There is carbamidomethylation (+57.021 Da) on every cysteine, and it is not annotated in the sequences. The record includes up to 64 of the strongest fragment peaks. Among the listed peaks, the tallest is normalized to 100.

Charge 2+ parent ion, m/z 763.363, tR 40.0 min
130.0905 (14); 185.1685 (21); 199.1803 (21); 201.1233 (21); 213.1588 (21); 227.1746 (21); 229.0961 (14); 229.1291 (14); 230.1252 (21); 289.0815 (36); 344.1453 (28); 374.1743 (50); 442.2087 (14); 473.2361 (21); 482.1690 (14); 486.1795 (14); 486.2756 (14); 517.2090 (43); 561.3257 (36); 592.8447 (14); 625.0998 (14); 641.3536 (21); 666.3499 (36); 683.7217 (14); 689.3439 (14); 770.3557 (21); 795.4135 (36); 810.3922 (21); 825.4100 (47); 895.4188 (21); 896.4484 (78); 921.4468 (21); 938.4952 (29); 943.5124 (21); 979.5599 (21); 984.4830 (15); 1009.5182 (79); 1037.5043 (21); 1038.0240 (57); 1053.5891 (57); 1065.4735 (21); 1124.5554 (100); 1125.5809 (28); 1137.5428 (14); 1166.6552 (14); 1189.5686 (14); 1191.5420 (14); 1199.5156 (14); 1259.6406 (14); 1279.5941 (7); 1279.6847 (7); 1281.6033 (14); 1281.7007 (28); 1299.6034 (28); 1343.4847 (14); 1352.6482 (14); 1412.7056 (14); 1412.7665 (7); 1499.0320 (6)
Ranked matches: {"[Acetyl]-MDIDLTEYQLSR": 0.99}
Mods: acetylation on the N-terminus | Calculated mass: 1524.7130 Da | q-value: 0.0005 | Source protein: Phospholipase A-2-activating protein (CEY00_Acc07017, A0A2R6RHB7) | Position in protein: 1-12 | Measured neutral mass: 1524.711 Da
Matched peaks:
1124.5554  y(9)
1009.5182  y(8)
896.4484  y(7)
374.1743  a(3)
795.4135  y(6)
289.0815  b(2)
666.3499  y(5)
486.2756  y(4)-NH3
1352.6482  y(11)

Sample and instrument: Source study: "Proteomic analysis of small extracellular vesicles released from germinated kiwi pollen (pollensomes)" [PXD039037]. Sampled organism(s): Actinidia chinensis. The sample: material: extracellular vesicles from pollen; treatment: germinated pollen; medium: germination medium (10% sucrose, boric acid, calcium nitrate). Proteins were subjected to digestion with trypsin. Note that the instrument was TripleTOF 6600.